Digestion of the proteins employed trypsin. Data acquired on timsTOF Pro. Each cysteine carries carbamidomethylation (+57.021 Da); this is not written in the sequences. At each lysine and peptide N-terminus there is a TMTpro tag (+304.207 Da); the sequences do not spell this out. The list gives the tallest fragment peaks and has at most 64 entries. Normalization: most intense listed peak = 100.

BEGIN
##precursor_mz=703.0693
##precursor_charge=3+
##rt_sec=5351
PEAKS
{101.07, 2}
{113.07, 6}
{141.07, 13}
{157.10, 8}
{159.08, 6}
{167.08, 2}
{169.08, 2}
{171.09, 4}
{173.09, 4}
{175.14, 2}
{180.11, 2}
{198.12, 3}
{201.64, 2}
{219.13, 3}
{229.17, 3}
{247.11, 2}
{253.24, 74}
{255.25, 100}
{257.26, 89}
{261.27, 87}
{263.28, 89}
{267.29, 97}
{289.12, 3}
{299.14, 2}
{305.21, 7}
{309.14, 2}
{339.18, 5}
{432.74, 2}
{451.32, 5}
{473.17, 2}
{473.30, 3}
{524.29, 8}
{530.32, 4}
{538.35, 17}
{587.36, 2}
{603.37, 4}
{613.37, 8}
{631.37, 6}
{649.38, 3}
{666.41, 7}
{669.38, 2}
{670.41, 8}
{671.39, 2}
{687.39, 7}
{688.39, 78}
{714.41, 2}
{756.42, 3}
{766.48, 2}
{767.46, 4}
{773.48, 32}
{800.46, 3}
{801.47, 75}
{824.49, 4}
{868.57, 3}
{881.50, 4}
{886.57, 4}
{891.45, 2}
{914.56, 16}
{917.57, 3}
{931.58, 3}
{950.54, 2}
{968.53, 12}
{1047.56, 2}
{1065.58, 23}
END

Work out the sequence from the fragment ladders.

The 3+ precursor ion, m/z 703.0693, has neutral mass 2106.186 Da.

y-ion series, C-terminus onward, starting at 19.018 (water plus a proton):
y1 451.32: +432.30 = K(+304.21)
y2 538.35: +87.03 = S
y3 666.41: +128.06 = Q
y4 767.46: +101.05 = T
y(n) 881.50: +114.04 = perhaps N, or G + G
y(n) 968.53: +87.03 = S
y(n) 1065.58: +97.05 = P
Mass difference, last y ion to MH+: 1041.61 = an unread stretch

b ladder (N-terminus first), start = proton (1.007):
b2 473.30: +472.29 = a gap that fits A + P, after taking off the terminal +304.21 (order open)
b3 530.32: +57.02 = G
b4 631.37: +101.05 = T
b5 688.39: +57.02 = G
b6 801.47: +113.08 = L/I
b7 914.56: +113.09 = L/I

From b 914.56, y 1065.58 and the neutral mass: 128.06 = Q

These singly charged ions give only part of the sequence: {472.29}GTGLLQPS{114.04}TQSK. L is written for L/I.

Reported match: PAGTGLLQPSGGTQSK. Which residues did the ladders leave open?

Gap 472.29 -> (+304.21)-PA (472.297)
Gap 114.04 -> GG (114.043)
The peptide's calculated mass is 2106.193 Da.

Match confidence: high
Peak annotations: {"688.39": "b5", "801.47": "b6", "773.48": "a6", "1065.58": "y8", "538.35": "y2", "914.56": "b7", "968.53": "y7", "613.37": "b4-H2O", "524.29": "y8-H2O++", "666.41": "y3", "631.37": "b4", "451.32": "y1", "881.50": "y6", "767.46": "y4", "530.32": "b3", "603.37": "a4", "886.57": "a7", "473.30": "b2", "649.38": "y3-NH3", "101.07": "immonium Q", "432.74": "y6-NH3++", "1047.56": "y8-H2O"}